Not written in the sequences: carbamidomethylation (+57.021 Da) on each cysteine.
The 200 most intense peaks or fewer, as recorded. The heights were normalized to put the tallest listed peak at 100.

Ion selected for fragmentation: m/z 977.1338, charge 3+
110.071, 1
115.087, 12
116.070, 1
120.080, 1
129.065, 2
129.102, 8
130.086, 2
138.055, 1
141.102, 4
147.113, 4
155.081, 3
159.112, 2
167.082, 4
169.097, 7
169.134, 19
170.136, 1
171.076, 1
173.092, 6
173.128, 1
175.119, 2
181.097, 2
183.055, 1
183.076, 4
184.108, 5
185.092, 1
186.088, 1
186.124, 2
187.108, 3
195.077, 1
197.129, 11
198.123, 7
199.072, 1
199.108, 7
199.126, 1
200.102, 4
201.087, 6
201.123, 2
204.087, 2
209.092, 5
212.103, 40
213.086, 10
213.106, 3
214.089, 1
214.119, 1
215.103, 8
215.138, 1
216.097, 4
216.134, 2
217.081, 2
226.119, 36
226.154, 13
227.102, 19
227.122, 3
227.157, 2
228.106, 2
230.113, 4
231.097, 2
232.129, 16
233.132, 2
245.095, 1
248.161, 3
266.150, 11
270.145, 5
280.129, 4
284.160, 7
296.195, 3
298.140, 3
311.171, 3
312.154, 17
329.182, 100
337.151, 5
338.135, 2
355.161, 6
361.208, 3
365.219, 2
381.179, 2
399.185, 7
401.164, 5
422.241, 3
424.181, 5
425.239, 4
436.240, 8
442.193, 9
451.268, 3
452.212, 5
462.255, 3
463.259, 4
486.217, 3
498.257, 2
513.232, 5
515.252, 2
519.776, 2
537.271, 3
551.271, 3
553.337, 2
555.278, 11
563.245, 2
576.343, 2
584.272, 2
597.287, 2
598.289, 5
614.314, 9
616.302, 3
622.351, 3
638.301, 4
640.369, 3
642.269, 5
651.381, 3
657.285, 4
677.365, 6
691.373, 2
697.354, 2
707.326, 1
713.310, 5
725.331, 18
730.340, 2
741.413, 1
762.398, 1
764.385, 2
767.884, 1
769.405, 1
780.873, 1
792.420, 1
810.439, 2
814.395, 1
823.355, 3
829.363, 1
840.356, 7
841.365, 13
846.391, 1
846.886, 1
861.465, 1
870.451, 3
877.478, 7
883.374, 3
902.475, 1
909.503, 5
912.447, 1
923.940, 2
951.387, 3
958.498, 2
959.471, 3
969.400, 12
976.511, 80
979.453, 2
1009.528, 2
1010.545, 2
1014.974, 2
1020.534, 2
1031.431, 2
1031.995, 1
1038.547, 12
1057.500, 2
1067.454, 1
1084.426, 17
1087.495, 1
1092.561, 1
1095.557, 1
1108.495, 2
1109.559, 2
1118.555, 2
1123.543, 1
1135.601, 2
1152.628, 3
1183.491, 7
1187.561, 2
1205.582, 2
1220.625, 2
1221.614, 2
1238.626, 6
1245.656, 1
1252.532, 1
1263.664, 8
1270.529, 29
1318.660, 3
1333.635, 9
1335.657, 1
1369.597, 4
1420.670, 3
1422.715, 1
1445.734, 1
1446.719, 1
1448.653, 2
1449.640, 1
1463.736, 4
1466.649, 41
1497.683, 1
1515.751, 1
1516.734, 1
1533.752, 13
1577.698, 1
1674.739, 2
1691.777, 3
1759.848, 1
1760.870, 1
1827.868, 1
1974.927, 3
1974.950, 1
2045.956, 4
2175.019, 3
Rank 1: EAPATESKPVVEPQPVSVDEN(+0.98)SSDSTTK [0.98]
Mods: deamidation on N21 | Formula: C122H197N31O52 | Share of listed intensity explained: 28% | Bond coverage: 17 of 27 | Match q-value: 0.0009 | Measured neutral mass: 2928.380 Da | Order taken from the database: E1-A2, A4-K8, P9-E12, P13-Q14, S25-T26
Annotated peaks: 147.113: y(1)+ | 248.161: y(2)+ | 436.240: y(4)+ | 551.271: y(5)+ | 638.301: y(6)+ | 725.331: y(7)+ | 840.356: y(8)+ | 969.400: y(9)+ | 1084.426: y(10)+ | 1183.491: y(11)+ | 1270.529: y(12)+ | 1369.597: y(13)+ | 1466.649: y(14)+ | 846.391: y(16)++ | 201.087: b(2)+ | 298.140: b(3)+ | 814.395: b(8)+ | 1238.626: b(12)+ | 1463.736: b(14)+ | 129.102: y(1)-H2O+ | 130.086: y(1)-NH3+ | 116.070: y(2)-NH3++ | 707.326: y(7)-H2O+ | 951.387: y(9)-H2O+ | 1674.739: y(16)-NH3+ | 183.076: b(2)-H2O+ | 280.129: b(3)-H2O+ | 452.212: b(5)-H2O+ | 399.185: b(8)-NH3++ | 1092.561: b(11)-NH3+ | 1220.625: b(12)-H2O+ | 1318.660: b(13)-NH3+ | 1445.734: b(14)-H2O+ | 1446.719: b(14)-NH3+ | 173.092: a(2)+ | 270.145: a(3)+ | 266.150: internal PVS-H2O | 284.160: internal PVS | 296.195: internal PVV | 337.151: internal EPQ-H2O | 355.161: internal EPQ | 422.241: internal PQPV | 425.239: internal PVVE | 486.217: internal PATES | 498.257: internal PVSVD | 614.314: internal PATESK | 846.886: y(16)++ isotope

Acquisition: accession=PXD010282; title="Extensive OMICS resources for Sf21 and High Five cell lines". The study's record names Spodoptera frugiperda and Trichoplusia ni. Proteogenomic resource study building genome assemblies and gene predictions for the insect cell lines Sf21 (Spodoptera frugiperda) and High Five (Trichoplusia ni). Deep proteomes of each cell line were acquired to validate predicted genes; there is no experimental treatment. The peptides come from proteins digested with trypsin. Fragment peaks have been charge-reduced to 1+ wherever their charge could be determined.